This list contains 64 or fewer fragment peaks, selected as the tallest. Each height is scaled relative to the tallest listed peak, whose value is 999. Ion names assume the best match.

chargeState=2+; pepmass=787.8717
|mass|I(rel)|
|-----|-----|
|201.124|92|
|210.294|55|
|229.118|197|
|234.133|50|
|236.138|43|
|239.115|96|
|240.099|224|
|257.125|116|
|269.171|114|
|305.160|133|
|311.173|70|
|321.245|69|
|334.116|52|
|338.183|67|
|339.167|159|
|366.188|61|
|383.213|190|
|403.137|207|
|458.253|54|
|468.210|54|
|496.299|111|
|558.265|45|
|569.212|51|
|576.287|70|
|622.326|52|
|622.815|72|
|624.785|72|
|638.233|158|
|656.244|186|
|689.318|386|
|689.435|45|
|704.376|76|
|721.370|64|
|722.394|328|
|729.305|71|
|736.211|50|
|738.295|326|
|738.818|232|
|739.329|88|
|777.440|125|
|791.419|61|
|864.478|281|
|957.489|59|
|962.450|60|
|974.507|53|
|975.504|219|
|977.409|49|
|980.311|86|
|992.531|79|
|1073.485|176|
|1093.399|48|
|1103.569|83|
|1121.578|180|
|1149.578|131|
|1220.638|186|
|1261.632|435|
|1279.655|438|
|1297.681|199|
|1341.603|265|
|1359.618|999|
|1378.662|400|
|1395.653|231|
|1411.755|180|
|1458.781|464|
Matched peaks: [(321.245, "y_3"), (962.450, "y_9"), (257.125, "b_2"), (777.440, "y_8-H3PO4"), (864.478, "y_9-H3PO4"), (992.531, "y_10-H3PO4"), (1073.485, "y_10-NH3"), (1121.578, "y_11-H3PO4"), (1220.638, "y_12-H3PO4"), (239.115, "b_2-H2O"), (240.099, "b_2-NH3"), (338.183, "b_3-H2O"), (339.167, "b_3-NH3"), (468.210, "b_4-NH3")]
Match: QQVEQSSAS[+79.9663]QTGIK[+4.0251] (low) or QQVEQSS[+79.9663]ASQTGIK[+4.0251] (very low) or QQVEQSSASQT[+79.9663]GIK[+4.0251] (very low)
These differ only in where the modification sits.
Precursor neutral mass: 1573.729 Da

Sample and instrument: The sample was obtained from Homo sapiens. Enzyme used for proteolysis: trypsin. Run on Q Exactive HF-X. Where isotope peaks gave a fragment's charge, it was converted to its singly charged m/z.